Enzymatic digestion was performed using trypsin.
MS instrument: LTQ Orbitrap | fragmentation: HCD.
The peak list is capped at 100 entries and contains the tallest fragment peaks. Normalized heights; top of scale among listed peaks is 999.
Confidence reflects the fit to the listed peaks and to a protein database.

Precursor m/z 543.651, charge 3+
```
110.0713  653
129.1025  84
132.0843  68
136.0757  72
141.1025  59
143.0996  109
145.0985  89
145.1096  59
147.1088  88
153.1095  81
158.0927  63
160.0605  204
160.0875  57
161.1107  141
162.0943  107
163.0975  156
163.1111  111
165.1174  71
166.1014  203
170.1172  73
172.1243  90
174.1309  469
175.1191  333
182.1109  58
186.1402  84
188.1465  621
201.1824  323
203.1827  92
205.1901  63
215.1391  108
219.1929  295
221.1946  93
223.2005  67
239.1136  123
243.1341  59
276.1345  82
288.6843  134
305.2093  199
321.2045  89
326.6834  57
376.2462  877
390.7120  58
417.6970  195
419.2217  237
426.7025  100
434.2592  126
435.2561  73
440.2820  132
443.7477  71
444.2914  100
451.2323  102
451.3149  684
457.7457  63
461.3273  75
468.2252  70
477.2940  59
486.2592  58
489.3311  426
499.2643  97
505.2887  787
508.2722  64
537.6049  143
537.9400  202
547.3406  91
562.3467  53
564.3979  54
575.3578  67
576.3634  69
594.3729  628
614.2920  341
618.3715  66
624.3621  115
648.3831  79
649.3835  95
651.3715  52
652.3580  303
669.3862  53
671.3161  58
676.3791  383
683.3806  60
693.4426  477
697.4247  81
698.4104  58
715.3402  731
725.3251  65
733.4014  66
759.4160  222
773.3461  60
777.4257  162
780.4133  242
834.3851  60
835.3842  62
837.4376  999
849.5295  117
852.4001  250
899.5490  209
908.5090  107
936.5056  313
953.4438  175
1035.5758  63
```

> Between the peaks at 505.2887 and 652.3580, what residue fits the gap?
The gap equals 147.0693 and corresponds to phenylalanine (F), which has a residue mass of 147.0684.

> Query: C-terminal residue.
Lysine (K).

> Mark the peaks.
* 451.3149 = y1
* 693.4426 = y3
* 849.5295 = y5
* 376.2462 = b1
* 505.2887 = b2
* 652.3580 = b3
* 780.4133 = b4
* 837.4376 = b5
* 936.5056 = b6
* 562.3467 = y2-H2O
* 477.2940 = a2
* 624.3621 = a3
* 908.5090 = a6
* 305.2093 = intact tag

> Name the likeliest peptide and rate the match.
(itraq8)-AEFQGVLEK(itraq8) - 99%

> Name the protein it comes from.
Complement C4 (C4, P01030), residues 316 to 324; the same sequence is also encoded elsewhere (other genes: 1).

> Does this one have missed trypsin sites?
None were missed.

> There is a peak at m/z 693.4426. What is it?
The peak at m/z 693.4426 is assigned to y3, which represents the last 3 residues (LEK), charge 1+.

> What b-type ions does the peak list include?
b1, b2, b3, b4, b5 and b6.